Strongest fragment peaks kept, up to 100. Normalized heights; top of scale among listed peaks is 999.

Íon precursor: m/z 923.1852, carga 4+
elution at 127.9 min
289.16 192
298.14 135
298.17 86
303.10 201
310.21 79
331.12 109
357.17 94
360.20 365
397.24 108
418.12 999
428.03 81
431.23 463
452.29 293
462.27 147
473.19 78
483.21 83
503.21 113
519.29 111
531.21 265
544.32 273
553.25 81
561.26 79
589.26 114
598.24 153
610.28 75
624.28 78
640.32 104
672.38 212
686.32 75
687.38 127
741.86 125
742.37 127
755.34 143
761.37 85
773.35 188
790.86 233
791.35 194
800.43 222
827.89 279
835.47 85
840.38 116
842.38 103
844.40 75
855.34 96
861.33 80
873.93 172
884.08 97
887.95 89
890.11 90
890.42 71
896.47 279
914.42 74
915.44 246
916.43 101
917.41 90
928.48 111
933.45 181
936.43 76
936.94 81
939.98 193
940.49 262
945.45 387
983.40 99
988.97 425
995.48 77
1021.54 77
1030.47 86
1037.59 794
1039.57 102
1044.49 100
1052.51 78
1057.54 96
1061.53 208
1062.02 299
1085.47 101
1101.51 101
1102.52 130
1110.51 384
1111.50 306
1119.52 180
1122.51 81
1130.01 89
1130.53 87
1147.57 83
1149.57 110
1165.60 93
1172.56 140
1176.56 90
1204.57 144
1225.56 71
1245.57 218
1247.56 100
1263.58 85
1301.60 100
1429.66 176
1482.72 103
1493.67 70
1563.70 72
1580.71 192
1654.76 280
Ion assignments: y2 at 289.16, y3 at 360.20, y4 at 431.23, y5 at 544.32, y6 at 672.38, y7 at 800.43, y8 at 928.48, y9 at 1057.54, y10 at 1172.56, y11 at 1301.60, y13 at 1429.66, y16 at 1654.76, y16++ at 827.89, b6 at 761.37, b8 at 933.45, b9 at 1119.52, b10 at 1176.56, b11 at 1263.58, b18++ at 936.94, b4-H3PO4 at 452.29, b7-H2O at 844.40, b8-H3PO4 at 835.47, b8-H2O at 915.44, b8-NH3 at 916.43, b9-H3PO4 at 1021.54, b9-H2O at 1101.51, b11-H3PO4 at 1165.60, b11-H2O at 1245.57, b18-H3PO4++ at 887.95, b22-NH3++ at 1122.51, internal PEA at 298.14, internal PGAGAE at 483.21, internal PSPEAA at 553.25, internal PEAAGY at 589.26, b9-H2O 13C at 1102.52
Candidates, best first: {"RLS[+79.9663]LPNTAWGSPSPEAAGYPGAGAEDEQQQLAANR": "very high"}
Modifications: phosphorylation on S3
Elemental formula: C154H238N47O57P
Monoisotopic mass: 3688.6907 Da
Explained intensity: 35%
Bond coverage: 18 of 34
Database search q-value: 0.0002
Measured neutral mass: 3688.712 Da
Stretches of unproven order: R1-N6, T7-A8, P12-G18, P20-A22, G23-A24, N34-R35

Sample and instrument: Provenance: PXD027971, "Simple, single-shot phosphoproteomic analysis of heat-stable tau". Species in the dataset: Macaca mulatta and Rattus norvegicus. Experimental condition: material: dorsolateral prefrontal cortex; time: 25.3 years of age; age group: aged; extract: heat-stable fraction, TiO2 phosphopeptide enrichment. The digestion used trypsin. Mass spectrometer used: Q Exactive.